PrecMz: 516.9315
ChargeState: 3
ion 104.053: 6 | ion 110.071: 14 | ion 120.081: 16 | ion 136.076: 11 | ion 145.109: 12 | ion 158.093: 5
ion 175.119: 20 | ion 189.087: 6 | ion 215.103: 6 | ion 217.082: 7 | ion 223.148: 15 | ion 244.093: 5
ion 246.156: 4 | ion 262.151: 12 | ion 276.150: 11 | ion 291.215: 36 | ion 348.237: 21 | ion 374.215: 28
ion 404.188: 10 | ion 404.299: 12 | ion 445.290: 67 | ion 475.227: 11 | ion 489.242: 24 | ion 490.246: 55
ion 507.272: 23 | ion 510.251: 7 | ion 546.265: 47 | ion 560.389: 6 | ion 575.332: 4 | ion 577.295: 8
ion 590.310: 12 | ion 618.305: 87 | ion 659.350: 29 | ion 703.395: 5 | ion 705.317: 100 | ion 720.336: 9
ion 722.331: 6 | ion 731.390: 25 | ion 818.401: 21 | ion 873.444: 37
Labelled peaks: [(175.119, "y1 +R"), (246.156, "y2 +A"), (374.215, "y3 +Q"), (489.242, "y4 +D"), (705.317, "y6 +SE"), (818.401, "y7 +I"), (276.150, "b1 +(itraq4)-M"), (490.246, "b3 +VD"), (618.305, "b4 +Q"), (731.390, "b5 +L"), (158.093, "y1-NH3"), (590.310, "a4"), (703.395, "a5"), (189.087, "SE-CO internal"), (215.103, "VD internal"), (217.082, "SE internal"), (244.093, "DQ internal"), (104.053, "imm(M)"), (145.109, "tag ion")]
Assignment: (itraq4)-MVDQLISEDQAR
Certainty: confident
Formula: C61[13C]3H109N18[15N]O23S; Bond coverage: 9 of 11; Source protein: Ciliary microtubule inner protein 4 (Cimip4, Q9D9J2); Position in protein: 142-153; Measured neutral mass: 1547.773 Da

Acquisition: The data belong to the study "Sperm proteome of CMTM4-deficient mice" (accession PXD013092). Sample source (organism): Mus musculus. Experimental condition: material: sperm; itraq mix: Cmtm4 knockout and wild type. Protein cleavage by trypsin. For these measurements the instrument was Q Exactive.